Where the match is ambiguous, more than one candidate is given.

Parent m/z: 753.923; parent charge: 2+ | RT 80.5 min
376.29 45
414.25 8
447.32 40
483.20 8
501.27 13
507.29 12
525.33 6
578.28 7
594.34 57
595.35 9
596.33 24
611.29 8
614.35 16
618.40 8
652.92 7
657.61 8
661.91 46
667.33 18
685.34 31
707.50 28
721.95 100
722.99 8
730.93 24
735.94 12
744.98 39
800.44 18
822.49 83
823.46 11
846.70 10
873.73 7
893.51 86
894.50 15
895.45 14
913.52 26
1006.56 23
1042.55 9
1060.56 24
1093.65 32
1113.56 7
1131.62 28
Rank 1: AITGASLADIM[+15.9949]AK[+229.1629]
Match confidence: 99%
Could also be: none
Modifications: oxidation on M11 and a TMT 6/10/11-plex tag on K13 | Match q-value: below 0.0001 | Protein match: Large ribosomal subunit protein eL24 (RPL24, P83731) | Location: 81-93 | Species: Homo sapiens | Neutral mass: 1505.831 Da | Stretches of unproven order: A1-I2, G4-A5
Peak annotations: 376.29 y1, 414.25 b5, 447.32 y2, 483.20 b6-H2O, 501.27 b6, 594.34 y3, 595.35 y3 M+1, 596.33 b7-H2O, 611.29 y10²⁺, 614.35 b7, 652.92 y11-H2O²⁺, 661.91 y11²⁺, 667.33 b8-H2O, 685.34 b8, 707.50 y4, 744.98 precursor-H2O²⁺, 800.44 b9, 822.49 y5, 823.46 y5 M+1, 893.51 y6, 894.50 y6 M+1, 913.52 b10, 1006.56 y7, 1042.55 b11-H2O, 1060.56 b11, 1093.65 y8, 1113.56 b12-H2O, 1131.62 b12

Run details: Species sampled: Homo sapiens. Recorded for this sample: strain: SH-SY5Y; material: cell lysate; extract: streptavidin enrichment of probe-labelled proteins. The protease used was trypsin. For these measurements the instrument was Orbitrap Fusion Lumos and fragmentation was done by CID. MS2 resolution: low (0.5 m/z tolerance).